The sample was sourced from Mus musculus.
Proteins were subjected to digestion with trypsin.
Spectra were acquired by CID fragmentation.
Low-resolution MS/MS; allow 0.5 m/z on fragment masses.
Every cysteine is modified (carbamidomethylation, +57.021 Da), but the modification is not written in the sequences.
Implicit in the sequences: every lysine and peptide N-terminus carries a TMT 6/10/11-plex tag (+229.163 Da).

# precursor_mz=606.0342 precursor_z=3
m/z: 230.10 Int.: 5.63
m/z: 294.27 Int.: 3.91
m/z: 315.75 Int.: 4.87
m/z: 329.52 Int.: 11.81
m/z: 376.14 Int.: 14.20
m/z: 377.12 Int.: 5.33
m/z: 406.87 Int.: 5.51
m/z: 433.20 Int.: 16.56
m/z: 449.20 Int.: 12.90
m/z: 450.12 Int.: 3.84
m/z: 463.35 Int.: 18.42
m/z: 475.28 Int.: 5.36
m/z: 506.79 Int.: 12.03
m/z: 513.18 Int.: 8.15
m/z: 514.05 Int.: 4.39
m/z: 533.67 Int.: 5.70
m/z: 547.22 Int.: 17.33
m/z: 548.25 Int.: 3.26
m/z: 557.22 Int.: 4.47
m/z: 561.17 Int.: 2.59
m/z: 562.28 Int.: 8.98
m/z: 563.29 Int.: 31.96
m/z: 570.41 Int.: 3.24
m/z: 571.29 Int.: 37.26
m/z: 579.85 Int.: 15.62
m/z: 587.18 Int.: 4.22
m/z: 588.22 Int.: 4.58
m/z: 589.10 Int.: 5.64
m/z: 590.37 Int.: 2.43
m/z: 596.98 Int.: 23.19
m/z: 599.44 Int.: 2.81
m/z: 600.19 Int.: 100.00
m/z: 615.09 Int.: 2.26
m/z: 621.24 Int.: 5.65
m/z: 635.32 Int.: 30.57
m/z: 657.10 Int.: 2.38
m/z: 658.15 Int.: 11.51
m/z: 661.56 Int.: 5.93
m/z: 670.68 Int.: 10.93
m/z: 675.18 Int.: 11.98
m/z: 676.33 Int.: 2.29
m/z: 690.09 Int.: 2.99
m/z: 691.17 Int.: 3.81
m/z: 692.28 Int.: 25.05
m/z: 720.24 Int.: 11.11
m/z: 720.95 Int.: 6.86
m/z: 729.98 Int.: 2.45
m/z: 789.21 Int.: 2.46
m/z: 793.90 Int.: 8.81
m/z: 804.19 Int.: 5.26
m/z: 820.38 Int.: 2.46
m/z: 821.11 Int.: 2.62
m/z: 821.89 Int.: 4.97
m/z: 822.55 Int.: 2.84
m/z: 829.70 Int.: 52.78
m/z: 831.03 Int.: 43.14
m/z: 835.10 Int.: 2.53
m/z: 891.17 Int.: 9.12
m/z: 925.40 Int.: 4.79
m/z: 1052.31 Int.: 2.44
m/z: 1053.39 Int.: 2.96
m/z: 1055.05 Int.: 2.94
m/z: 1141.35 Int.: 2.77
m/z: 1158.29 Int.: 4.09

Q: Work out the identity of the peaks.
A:
  376.14 y1 +K
  433.20 y2 +G
  547.22 y3 +N
  675.18 y4 +Q
  804.19 y5 +E
  891.17 y6 +S
  579.85 y9 2+ +PGL
  615.09 y10 2+ +A
  587.18 b1 +K
  329.52 b2 2+ +A
  925.40 b5 +PGL
  463.35 b5 2+
  506.79 b6 2+ +S
  571.29 b7 2+ +E
  635.32 b8 2+ +Q
  692.28 b9 2+ +N
  720.95 b10 2+ +G
  562.28 b7-H2O 2+
  658.15 b2 or y4-NH3
  600.19 prec-H2O 3+
  548.25 y3 isotope
  676.33 y4 isotope

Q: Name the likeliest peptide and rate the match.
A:
- KAPGLSEQNGK 0.99

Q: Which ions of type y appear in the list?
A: y1, y2, y3, y4, y5, y6, y9 and y10.